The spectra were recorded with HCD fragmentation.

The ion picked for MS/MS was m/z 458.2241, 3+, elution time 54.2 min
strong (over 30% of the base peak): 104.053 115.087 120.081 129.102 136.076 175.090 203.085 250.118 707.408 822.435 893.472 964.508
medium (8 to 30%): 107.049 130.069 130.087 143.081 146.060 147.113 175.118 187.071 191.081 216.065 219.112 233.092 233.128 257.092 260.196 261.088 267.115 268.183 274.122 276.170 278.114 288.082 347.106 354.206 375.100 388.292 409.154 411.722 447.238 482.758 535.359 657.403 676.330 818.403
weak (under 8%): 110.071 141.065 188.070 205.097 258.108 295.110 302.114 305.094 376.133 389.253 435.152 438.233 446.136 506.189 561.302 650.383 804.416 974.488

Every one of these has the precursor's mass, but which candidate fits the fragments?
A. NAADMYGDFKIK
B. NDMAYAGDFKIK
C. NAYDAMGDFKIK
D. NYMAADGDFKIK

NYMAADGDFKIK, labeled D. Tally of matched b and y ions: 8 for A, 8 for B, 8 for C and 16 for D.

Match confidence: near certain
Peak labels: y1 (147.113), y2 (260.196), y3 (388.292), y4 (535.359), y4^2 (268.183), y5 (650.383), y6 (707.408), y6^2 (354.206), y7 (822.435), y7^2 (411.722), y8 (893.472), y8^2 (447.238), y9 (964.508), y9^2 (482.758), b2 (278.114), b3 (409.154), y1-H2O (129.102), y1-NH3 (130.087), y8-H2O^2 (438.233), b2-NH3 (261.088), a2 (250.118), internal AA-CO (115.087), internal AA (143.081), internal MA-CO (175.090), internal AD (187.071), internal MA (203.085), internal AAD (258.108), internal YM-CO (267.115), internal MAA (274.122), internal FK (276.170), internal DGD (288.082), internal YM (295.110), internal FKI (389.253), internal DGDF (435.152), immonium M (104.053), immonium F (120.081), immonium Y (136.076)